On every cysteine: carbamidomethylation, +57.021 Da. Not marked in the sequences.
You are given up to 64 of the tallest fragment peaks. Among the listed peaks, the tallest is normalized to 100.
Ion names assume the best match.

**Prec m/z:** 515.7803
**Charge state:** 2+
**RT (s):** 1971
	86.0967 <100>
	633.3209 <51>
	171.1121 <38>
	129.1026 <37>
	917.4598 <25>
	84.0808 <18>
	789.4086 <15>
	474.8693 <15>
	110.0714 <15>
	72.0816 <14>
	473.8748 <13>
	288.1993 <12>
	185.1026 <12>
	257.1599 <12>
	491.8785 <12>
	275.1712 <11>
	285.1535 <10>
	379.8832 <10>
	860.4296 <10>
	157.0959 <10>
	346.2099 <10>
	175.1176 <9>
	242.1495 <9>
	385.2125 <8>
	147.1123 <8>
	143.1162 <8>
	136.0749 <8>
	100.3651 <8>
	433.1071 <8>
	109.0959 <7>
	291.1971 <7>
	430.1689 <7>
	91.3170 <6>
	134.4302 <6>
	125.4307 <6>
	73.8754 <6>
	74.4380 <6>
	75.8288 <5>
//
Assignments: y1 +K (147.1123) | y3 +AG (275.1712) | y4 +A (346.2099) | y7 +SAE (633.3209) | y9 +GV (789.4086) | y11 +GA (917.4598) | b2 +IG (171.1121) | b3 +A (242.1495) | y1-18 (129.1026) | y3-18 (257.1599) | a2 (143.1162) | int(GV) (157.0959) | int(GAGV) (285.1535) | immonium V (72.0816) | immonium K-17 (84.0808) | immonium L/I (86.0967)
Candidate sequences: {"IGAGVSAEAAGK": "99%"}
Modified residues: none
Elemental formula: C43H75N13O16
Calculated monoisotopic mass: 1029.5455 Da
Precursor mass error: +0.6 ppm
Backbone bonds with an ion: 7 of 11
Source protein: Copper-exporting P-type ATPase (BATR1942_14710, A0ABN3ZDS4)
Protein positions: 566-577
Organism: Bacillus atrophaeus

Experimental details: Sampled organism(s): Bacillus atrophaeus ATCC 9372. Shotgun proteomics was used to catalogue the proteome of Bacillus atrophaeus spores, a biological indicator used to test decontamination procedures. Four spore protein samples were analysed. Conditions of this sample: strain: ATCC 9372; material: spores; extract: SDS-PAGE single band, trypsin digest. Peptides were produced with trypsin as the protease. MS used: Q Exactive HF.